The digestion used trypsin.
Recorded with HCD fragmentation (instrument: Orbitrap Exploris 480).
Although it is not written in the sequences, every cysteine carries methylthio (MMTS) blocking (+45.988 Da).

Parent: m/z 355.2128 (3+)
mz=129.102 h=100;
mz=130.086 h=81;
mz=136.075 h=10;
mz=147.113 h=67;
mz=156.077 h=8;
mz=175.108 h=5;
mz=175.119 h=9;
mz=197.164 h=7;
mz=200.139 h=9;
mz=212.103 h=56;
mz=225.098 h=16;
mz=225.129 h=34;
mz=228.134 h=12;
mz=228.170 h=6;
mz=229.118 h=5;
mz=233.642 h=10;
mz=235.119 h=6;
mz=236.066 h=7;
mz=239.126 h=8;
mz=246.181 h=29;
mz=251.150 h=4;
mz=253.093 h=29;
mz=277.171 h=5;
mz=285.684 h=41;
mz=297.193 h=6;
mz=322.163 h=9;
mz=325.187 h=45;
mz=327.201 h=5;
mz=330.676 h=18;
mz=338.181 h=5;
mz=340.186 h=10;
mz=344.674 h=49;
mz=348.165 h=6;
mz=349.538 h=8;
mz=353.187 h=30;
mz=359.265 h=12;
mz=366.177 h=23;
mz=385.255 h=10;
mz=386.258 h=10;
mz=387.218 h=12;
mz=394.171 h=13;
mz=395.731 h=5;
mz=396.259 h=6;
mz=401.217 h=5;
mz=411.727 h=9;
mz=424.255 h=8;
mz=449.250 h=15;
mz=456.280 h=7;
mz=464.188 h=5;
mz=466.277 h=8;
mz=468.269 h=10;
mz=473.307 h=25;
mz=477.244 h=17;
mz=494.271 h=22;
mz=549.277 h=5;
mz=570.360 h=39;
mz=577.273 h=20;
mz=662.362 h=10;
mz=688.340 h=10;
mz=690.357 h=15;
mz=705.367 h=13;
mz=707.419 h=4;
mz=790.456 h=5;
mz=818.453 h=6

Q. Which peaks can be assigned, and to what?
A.
- y1-18, 129.10
- y1-17, 130.09
- y1, 147.11
- internal PN, 212.10
- b6-17(2+), 344.67
- internal PNI, 325.19
- y5(2+), 285.68
- y5, 570.36
- b6(2+), 353.19
- y2, 246.18
- internal DH, 253.09
- y4, 473.31
- internal LDH, 366.18
- b4, 494.27
- b4-17, 477.24
- internal DH-28, 225.10
- b6, 705.37
- y3, 359.27
- internal NI, 228.13
- b3-17, 340.19
- b6-17, 688.34
- y8(2+), 468.27
- y7(2+), 411.73
- internal NI-28, 200.14
- b4-17(2+), 239.13
- prec-17(3+), 349.54
- a4, 466.28
- internal PNIV, 424.26
- y4-17, 456.28
- b7, 818.45
- internal HP, 235.12
- y2-18, 228.17
- b7-17(2+), 401.22
- internal NIV, 327.20
- y5-17(2+), 277.17
- internal LD, 229.12
- internal DHPN, 464.19
- a7, 790.46
- y6, 707.42

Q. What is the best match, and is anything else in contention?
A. {"KLDHPNIVK": "very high, 99%"}

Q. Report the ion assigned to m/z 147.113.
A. The peak at m/z 147.113 belongs to y1, i.e. the last residue (K), charge 1+.

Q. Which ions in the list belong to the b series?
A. b4, b6 and b7.

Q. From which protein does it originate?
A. Protein kinase domain-containing protein (AXG93_2415s1410, A0A176VW18), residues 168 to 176.